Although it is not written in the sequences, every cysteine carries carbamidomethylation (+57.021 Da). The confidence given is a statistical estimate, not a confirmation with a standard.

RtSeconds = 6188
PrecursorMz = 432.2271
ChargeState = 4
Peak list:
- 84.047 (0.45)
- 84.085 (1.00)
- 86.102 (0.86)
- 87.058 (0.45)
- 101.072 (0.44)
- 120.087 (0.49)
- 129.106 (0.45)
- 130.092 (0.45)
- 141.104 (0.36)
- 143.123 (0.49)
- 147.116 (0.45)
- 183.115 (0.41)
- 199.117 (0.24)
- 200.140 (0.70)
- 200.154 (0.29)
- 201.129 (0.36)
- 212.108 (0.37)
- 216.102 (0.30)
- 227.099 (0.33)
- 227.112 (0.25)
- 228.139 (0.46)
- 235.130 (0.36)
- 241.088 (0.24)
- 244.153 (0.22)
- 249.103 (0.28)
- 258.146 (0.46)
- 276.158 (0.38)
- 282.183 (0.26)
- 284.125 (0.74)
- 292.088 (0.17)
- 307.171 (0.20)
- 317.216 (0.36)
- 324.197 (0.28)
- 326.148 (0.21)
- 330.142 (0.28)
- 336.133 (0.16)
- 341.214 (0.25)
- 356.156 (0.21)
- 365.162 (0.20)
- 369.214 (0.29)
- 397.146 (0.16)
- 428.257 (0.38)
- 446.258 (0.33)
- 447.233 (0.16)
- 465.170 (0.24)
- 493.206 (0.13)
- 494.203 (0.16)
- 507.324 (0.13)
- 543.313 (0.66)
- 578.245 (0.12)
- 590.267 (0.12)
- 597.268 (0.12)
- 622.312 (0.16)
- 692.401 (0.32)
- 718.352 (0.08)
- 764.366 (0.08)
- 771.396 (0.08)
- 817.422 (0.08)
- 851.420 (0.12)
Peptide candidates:
#1 NLISQSTNPNNPEGLK	90%
Modifications: none
Chemical formula: C72H120N22O27
Explained intensity: 19%
Cleavages seen: 6 of 15
Order taken from the database: N1-I3, Q5-P9, G14-K16
Labelled peaks:
m/z 101.072: immonium Q
m/z 200.140: a2
m/z 317.216: y3
m/z 324.197: b3-NH3
m/z 341.214: b3
m/z 428.257: b4
m/z 446.258: y4
m/z 543.313: y5
m/z 771.396: y7
m/z 851.420: y8-NH3

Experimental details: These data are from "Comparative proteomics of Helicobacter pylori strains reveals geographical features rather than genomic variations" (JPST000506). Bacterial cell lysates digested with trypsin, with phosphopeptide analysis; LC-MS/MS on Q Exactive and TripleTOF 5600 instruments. The sample: organism: Helicobacter pylori. Protein digestion was performed with trypsin.